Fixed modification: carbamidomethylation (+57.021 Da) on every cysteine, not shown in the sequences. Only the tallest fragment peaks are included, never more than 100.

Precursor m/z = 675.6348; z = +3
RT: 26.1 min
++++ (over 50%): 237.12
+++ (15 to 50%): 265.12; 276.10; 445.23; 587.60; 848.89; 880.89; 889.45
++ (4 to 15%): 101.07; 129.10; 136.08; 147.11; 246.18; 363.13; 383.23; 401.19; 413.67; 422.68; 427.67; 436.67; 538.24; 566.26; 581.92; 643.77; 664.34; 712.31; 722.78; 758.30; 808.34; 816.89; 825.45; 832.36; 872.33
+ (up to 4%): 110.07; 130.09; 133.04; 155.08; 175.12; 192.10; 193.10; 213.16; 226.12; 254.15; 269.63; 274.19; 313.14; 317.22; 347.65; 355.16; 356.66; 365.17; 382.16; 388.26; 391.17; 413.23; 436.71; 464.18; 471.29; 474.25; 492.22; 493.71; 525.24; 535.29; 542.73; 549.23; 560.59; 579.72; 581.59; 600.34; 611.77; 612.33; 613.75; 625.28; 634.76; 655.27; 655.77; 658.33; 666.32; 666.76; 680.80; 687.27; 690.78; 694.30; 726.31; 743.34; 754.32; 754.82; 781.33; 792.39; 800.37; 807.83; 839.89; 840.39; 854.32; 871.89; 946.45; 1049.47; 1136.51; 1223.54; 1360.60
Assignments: y1+ 147.11, y2+ 246.18, y3+ 317.22, y4+ 388.26, y5+ 535.29, y6+ 664.34, y7+ 792.39, y8+ 889.45, y8++ 445.23, y9+ 1049.47, y9++ 525.24, y10+ 1136.51, y11+ 1223.54, y12+ 1360.60, y12++ 680.80, y13++ 754.32, y15++ 832.36, y16++ 880.89, y16+++ 587.60, b2+ 265.12, y1-H2O+ 129.10, y1-NH3+ 130.09, y5-CH4SO+ 471.29, y6-CH4SO+ 600.34, y8-CH4SO+ 825.45, y8-CH4SO++ 413.23, y8-NH3++ 436.71, y15-CH4SO++ 800.37, y16-CH4SO++ 848.89, y16-H2O++ 871.89, b4-H2O+ 401.19, a2+ 237.12, int PG 155.08, int PQ 226.12, int PGV 254.15, int PQE 355.16, int PGVM[+15.9949]H 538.24, int PGVM[+15.9949]HS 625.28, Imm-Q 101.07, Imm-H 110.07, Imm-C(cam) 133.04, Imm-Y 136.08, y13++ 13C 754.82
Leading candidate: TYPGVM[+15.9949]HSSCPQEM[+15.9949]AAVK
Match probability: 99%
Modifications: oxidation on M6 and oxidation on M14
Elemental formula: C84H133N23O29S3
Theoretical neutral mass: 2023.8802 Da
Intensity explained: 59%
Bond coverage: 15 of 17
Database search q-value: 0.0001
Precursor neutral mass: 2023.883 Da
Residues the ladder does not order: T1-Y2, G4-V5

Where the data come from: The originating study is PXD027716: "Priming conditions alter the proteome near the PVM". Taxon: Mus musculus. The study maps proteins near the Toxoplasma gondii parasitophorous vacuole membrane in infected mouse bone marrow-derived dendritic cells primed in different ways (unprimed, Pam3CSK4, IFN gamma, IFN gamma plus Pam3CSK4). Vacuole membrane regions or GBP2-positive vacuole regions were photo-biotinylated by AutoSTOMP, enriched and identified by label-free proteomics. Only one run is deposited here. Experimental condition: strain: T. gondii ME49 expressing GFP and luciferase; material: bone marrow-derived dendritic cells; treatment: Toxoplasma gondii infection; time: 2 h post-infection. Proteolytic enzyme: trypsin. Spectra were acquired by HCD fragmentation; the instrument was Q Exactive HF.